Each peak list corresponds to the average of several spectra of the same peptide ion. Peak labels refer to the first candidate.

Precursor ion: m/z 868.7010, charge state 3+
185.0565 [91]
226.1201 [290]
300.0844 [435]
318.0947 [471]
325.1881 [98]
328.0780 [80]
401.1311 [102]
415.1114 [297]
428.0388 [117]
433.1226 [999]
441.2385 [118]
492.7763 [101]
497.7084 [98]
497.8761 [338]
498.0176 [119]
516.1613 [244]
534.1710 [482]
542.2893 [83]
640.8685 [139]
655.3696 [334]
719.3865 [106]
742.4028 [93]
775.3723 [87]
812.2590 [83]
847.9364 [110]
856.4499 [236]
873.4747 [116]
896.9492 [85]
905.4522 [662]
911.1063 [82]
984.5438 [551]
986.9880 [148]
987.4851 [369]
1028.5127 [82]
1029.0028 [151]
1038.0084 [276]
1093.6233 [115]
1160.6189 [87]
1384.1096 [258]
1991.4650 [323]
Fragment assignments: 433.1226: y(4)-H3PO4; 905.4522: b(17)++; 984.5438: b(9); 534.1710: y(5)-H3PO4; 318.0947: y(3)-H3PO4; 655.3696: b(5); 226.1201: internal PQ; 856.4499: b(8); 1029.0028: b(19)-NH3++; 986.9880: b(18)++; 441.2385: b(3); 847.9364: b(16)++; 719.3865: b(13)++; 492.7763: b(9)++; 325.1881: internal PQV; 742.4028: b(6); 896.9492: b(17)-NH3++; 812.2590: y(7)-H3PO4; 542.2893: b(4); 1028.5127: b(19)-H2O++
ID: RFHTLSGGKPQVEGAEDYTDS(+79.97)DD
Assignment confidence: 95%
PTMs: phosphorylation on S21
Elemental formula: C106H159N30O45P
Calculated mass: 2603.0813 Da
Backbone bonds with an ion: 10 of 22
Taxon: Escherichia coli
Residues the ladder does not order: R1-H3, P10-E13, G14-E16, T19-D23

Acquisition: The sample comes from Escherichia coli. Precursors were fragmented using HCD.